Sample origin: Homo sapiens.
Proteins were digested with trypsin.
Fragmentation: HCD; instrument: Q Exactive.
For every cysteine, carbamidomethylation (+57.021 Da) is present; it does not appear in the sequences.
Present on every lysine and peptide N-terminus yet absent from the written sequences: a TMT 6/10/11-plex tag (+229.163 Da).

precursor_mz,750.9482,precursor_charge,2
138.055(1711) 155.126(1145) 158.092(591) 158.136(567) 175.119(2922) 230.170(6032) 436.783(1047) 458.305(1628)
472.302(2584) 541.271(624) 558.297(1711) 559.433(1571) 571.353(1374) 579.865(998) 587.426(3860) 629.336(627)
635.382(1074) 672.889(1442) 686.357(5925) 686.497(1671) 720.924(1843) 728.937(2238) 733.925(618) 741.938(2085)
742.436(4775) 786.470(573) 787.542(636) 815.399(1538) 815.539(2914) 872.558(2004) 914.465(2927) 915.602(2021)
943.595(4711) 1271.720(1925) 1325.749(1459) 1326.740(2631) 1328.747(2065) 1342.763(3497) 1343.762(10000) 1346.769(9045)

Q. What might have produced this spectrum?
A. KVEGAPTQGR, 99%

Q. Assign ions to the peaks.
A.
158.092  y1-NH3
175.119  y1
230.170  whole tag
472.302  b5++
541.271  y5-NH3
558.297  y5
559.433  a1
571.353  b7++
587.426  b1
629.336  y6
635.382  b8++
686.357  y7
686.497  b2
741.938  p-H2O++
742.436  p-NH3++
787.542  a3
815.399  y8
815.539  b3
872.558  b4
914.465  y9
915.602  a5
943.595  b5